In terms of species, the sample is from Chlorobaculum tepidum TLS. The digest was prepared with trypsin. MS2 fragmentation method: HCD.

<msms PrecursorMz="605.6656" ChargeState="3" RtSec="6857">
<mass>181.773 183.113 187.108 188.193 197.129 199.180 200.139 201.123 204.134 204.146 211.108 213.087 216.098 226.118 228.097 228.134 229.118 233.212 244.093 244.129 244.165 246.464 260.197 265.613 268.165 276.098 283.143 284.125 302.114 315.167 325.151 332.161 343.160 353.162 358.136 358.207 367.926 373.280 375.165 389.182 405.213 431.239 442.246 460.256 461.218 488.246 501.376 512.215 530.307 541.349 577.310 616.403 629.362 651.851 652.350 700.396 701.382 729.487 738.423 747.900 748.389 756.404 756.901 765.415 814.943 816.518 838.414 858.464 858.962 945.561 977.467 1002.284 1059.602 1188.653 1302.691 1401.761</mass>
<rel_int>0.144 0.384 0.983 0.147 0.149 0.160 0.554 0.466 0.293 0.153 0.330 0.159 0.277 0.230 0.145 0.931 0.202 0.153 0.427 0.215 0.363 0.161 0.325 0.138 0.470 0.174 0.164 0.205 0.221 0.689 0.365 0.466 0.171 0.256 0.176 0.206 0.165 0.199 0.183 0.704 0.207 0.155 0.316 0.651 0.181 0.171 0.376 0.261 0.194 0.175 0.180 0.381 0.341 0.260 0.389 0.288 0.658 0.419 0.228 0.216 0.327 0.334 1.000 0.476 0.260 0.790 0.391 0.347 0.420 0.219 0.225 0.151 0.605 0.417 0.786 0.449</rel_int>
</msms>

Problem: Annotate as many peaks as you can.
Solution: 260.197 y2 +LK; 373.280 y3 +L; 501.376 y4 +K; 616.403 y5 +D; 729.487 y6 +I; 816.518 y7 +S; 945.561 y8 +E; 1059.602 y9 +N; 530.307 y9++; 1188.653 y10 +E; 1302.691 y11 +N; 651.851 y11++; 1401.761 y12 +V; 701.382 y12++; 765.415 y13++ +Q; 814.943 y14++ +V; 858.464 y15++ +S; 187.108 b2 +VS; 756.404 y13-H2O++; 756.901 y13-NH3++; 268.165 b3-H2O; 315.167 int SVQ; 325.151 int VNE-H2O; 343.160 int VNE; 358.136 int NEN; 652.350 y11++ 13C; 858.962 y15++ 13C

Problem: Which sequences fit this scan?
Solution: VSVQVNENESIDKLLK
Estimated confidence: almost certain, 99%
Not ruled out: none